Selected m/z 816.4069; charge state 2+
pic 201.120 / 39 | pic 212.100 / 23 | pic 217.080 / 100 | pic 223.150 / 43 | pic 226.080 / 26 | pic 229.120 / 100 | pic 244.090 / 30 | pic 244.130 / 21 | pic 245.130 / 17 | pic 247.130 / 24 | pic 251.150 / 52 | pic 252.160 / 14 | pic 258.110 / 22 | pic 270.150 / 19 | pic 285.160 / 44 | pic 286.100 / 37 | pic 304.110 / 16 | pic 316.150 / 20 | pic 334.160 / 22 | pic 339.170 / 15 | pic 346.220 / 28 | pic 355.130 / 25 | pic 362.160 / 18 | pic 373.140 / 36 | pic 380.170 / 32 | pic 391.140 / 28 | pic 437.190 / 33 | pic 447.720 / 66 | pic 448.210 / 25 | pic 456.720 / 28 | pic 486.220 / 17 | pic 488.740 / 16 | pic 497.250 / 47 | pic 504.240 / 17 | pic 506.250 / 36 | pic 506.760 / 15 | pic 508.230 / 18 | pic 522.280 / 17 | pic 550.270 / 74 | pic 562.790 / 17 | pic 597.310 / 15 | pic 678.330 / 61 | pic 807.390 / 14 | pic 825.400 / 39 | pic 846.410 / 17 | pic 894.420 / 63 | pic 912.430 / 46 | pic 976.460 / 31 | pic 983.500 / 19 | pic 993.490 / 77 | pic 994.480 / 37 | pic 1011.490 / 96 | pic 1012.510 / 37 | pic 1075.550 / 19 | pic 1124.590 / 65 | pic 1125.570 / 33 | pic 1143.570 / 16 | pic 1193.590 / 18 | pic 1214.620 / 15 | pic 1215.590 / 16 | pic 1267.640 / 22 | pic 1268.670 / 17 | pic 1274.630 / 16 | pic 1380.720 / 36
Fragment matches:
y2+ 247.130
y3+ 334.160
y5+ 508.230
b3+ 380.170
b4+ 437.190
b5+ 550.270
b6+ 678.330
b7+ 825.400
b8+ 912.430
b8++ 456.720
b9+ 1011.490
b9++ 506.250
b10+ 1124.590
b10++ 562.790
y2-H2O+ 229.120
y3-H2O+ 316.150
b2-NH3+ 226.080
b3-H2O+ 362.160
b8-H2O+ 894.420
b8-H2O++ 447.720
b8-NH3++ 448.210
b9-H2O+ 993.490
b9-NH3+ 994.480
b9-H2O++ 497.250
b11-H2O+ 1193.590
b11-H2O++ 597.310
a5+ 522.280
a9+ 983.500
precursor-H2O++ 807.390
SE internal 217.080
Potential peptides:
#1 NQHGIQFSVISSSEV, probability 99%
Molecular formula: C70H110N20O25
Calculated mass: 1630.7951 Da
Explained intensity: 60%
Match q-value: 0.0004
Protein match: Saccharopine dehydrogenase-like oxidoreductase (Sccpdh, Q6AY30)
Protein's organism: Rattus norvegicus

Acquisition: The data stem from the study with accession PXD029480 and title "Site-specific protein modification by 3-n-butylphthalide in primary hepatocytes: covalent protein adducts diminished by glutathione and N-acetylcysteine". The sample was obtained from Rattus norvegicus. Digestion: trypsin. Data acquired on Q Exactive HF-X.